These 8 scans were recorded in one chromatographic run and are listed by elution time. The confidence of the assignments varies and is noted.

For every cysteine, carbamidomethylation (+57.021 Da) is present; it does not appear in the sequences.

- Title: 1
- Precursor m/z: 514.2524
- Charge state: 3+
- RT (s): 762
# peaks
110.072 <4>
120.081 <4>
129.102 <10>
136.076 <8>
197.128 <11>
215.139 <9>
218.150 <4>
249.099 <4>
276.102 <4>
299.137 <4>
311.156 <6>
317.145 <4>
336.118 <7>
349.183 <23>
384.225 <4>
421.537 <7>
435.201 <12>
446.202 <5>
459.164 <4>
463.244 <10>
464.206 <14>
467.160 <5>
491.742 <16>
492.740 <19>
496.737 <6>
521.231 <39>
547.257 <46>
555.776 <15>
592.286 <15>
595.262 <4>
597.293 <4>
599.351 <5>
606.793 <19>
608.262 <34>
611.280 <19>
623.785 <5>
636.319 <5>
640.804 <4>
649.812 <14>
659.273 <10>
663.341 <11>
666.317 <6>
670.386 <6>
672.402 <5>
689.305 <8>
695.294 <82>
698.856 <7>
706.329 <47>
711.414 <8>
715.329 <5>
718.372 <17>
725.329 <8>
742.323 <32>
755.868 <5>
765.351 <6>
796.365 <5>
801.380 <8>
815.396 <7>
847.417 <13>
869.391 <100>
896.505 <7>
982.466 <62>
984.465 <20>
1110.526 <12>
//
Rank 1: not identified

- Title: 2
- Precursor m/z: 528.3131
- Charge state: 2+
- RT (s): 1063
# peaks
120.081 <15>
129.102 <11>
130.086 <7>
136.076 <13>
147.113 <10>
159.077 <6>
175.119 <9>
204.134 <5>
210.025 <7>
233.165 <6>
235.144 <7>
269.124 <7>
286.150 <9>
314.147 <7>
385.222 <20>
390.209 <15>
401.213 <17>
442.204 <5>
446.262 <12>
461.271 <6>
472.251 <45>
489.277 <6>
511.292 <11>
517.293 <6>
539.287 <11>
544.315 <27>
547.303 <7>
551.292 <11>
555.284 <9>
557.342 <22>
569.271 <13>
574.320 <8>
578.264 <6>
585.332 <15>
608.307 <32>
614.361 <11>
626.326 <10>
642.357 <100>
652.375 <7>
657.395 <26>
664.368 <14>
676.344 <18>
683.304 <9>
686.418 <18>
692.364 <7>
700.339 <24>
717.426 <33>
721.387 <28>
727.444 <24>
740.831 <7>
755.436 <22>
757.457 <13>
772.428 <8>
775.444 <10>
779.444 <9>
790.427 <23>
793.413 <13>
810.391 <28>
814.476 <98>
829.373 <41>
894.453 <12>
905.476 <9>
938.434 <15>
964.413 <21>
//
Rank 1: AGLGANQAILK, probability 85%; else something unlisted, probability 15%
PTMs: none | Chemical formula: C46H82N14O14 | Monoisotopic mass: 1054.6135 Da | From protein: Uncharacterized protein (PPAR00522_LOCUS9930, A0A7S0V052) | Position in protein: 12-22
Fragment annotation: y8 at 814.476; y6 at 686.418; y7 at 757.457; y1-H2O at 129.102; y1 at 147.113; y1-NH3 at 130.086

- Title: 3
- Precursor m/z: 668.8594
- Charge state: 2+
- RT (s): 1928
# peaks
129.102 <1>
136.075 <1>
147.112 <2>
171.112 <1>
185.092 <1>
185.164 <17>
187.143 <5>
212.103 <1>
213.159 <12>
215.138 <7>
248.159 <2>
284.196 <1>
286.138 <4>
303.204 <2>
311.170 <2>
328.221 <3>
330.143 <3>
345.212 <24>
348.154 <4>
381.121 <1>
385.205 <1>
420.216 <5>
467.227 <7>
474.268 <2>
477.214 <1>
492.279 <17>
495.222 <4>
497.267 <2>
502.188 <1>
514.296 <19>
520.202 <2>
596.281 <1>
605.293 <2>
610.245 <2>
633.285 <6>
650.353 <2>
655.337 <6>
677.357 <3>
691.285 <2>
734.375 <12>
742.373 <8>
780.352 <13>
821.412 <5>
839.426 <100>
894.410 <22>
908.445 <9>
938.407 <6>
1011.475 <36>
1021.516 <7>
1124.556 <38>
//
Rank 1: no confident match

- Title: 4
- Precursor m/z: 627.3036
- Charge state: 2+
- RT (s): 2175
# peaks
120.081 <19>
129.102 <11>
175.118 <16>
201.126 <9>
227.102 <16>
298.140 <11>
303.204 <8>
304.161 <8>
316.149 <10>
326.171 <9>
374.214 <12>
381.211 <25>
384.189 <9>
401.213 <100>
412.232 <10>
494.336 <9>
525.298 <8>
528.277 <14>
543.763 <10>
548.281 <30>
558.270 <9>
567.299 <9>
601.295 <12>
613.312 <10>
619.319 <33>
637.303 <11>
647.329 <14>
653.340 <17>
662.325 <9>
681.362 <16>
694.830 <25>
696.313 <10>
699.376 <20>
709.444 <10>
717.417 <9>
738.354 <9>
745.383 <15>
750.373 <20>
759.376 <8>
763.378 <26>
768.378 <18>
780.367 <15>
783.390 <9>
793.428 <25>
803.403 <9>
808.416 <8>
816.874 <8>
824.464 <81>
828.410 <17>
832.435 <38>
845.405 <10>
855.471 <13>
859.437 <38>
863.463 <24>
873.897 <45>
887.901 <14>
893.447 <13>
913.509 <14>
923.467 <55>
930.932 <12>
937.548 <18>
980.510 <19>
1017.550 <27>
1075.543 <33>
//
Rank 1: no peptide assigned

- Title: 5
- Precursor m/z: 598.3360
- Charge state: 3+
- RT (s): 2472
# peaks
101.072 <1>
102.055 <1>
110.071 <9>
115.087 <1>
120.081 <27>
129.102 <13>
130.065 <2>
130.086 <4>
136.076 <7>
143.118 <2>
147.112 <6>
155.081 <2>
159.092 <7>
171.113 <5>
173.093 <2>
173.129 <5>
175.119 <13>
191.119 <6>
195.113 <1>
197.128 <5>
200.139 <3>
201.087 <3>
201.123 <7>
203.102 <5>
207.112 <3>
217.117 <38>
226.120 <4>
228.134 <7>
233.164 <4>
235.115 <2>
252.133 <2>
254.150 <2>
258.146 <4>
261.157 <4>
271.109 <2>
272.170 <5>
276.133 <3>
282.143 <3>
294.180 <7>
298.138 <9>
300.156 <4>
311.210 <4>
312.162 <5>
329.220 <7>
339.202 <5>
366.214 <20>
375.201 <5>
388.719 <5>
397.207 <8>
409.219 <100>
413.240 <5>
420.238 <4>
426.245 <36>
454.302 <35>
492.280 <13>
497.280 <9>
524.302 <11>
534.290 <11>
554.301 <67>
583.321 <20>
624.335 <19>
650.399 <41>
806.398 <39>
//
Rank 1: none found

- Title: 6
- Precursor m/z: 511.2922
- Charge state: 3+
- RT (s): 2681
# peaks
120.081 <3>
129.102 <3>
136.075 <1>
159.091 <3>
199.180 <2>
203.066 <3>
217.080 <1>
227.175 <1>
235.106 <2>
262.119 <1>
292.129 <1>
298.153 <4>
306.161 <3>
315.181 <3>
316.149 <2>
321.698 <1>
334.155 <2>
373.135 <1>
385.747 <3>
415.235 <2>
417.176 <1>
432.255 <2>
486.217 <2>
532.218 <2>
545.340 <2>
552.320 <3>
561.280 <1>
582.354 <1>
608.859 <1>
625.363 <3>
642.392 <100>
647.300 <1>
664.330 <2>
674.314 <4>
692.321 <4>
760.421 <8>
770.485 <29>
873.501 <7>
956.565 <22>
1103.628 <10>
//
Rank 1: no peptide assigned

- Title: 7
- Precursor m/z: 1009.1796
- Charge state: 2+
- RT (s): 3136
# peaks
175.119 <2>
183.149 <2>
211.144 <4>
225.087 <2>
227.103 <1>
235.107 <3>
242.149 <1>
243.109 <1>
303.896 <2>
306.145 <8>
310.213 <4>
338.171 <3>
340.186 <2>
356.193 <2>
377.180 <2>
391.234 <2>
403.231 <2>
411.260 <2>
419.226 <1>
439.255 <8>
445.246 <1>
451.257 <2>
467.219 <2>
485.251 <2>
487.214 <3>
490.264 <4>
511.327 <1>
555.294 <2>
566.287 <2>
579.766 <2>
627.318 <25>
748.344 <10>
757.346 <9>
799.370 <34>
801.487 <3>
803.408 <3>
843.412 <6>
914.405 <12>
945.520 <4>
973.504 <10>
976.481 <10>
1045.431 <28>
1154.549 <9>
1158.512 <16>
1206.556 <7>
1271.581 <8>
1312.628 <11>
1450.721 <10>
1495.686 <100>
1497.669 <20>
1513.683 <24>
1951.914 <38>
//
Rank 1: unknown

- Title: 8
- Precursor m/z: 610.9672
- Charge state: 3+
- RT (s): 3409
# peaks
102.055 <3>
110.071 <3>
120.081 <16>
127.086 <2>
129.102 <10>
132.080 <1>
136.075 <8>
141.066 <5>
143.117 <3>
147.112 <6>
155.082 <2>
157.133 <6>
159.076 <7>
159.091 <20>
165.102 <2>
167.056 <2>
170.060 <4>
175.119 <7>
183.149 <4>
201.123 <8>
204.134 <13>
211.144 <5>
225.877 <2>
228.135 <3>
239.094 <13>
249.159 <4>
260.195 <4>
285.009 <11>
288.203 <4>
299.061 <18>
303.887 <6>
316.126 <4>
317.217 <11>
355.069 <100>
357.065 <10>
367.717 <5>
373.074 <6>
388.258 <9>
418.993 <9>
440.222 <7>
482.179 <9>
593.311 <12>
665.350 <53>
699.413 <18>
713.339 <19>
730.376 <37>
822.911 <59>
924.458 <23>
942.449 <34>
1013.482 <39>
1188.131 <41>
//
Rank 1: GEWEDAERDLLEALGK, probability 90%
PTMs: none | Chemical formula: C79H123N21O29 | Monoisotopic mass: 1829.8796 Da | From protein: Coatomer subunit epsilon (PPAR00522_LOCUS17891, A0A7S0VBN2) | Position in protein: 216-231
Fragment annotation: y14++ at 822.911; y12++ at 665.350; W immonium at 159.091; y2 at 204.134; y3 at 317.217; y1-H2O at 129.102; y4 at 388.258; a2 at 159.076; y1 at 147.112; E immonium at 102.055

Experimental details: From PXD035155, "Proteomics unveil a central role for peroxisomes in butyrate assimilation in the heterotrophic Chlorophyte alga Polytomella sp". The sample comes from Polytomella sp. SAG 198.80. Sample conditions: strain: SAG 198.80; material: cells; medium: HBP medium with butyrate (1 gC/L); time: exponential growth phase. Cleaved with trypsin. The mass spectrometer used for acquisition was Q Exactive HF.